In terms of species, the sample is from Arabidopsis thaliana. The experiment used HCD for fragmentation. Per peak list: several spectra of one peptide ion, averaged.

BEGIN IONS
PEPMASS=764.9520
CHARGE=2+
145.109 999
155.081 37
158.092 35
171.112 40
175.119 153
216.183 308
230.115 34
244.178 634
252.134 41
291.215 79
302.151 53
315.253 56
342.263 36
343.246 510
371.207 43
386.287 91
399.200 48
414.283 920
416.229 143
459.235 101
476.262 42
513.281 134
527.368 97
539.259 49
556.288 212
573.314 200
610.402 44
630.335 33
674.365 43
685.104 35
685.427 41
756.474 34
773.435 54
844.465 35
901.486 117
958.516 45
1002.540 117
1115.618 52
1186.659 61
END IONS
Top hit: (itraq4)-VVALTGAVTPPGFR
Confidence: 0.99
Mods: an iTRAQ 4-plex tag on the N-terminus
Elemental formula: C68[13C]3H117N18[15N]O18
Intensity explained: 89%
Bonds covered: 11 of 13
Species: Arabidopsis thaliana
Stretches of unproven order: P11-F13
Ions assigned: 145.109 = cleaved tag; 155.081 = internal-PG; 158.092 = y1-NH3; 171.112 = internal-VA; 175.119 = y1; 216.183 = a1; 230.115 = internal-TGA; 244.178 = b1; 252.134 = internal-PPG; 302.151 = internal-PGF; 315.253 = a2; 343.246 = b2; 386.287 = a3; 399.200 = internal-PPGF; 414.283 = b3; 459.235 = y4-NH3; 476.262 = y4; 527.368 = b4; 556.288 = y5-NH3; 573.314 = y5; 610.402 = b5-H2O; 674.365 = y6; 756.474 = b7; 773.435 = y7; 844.465 = y8; 901.486 = y9; 1002.540 = y10; 1115.618 = y11; 1186.659 = y12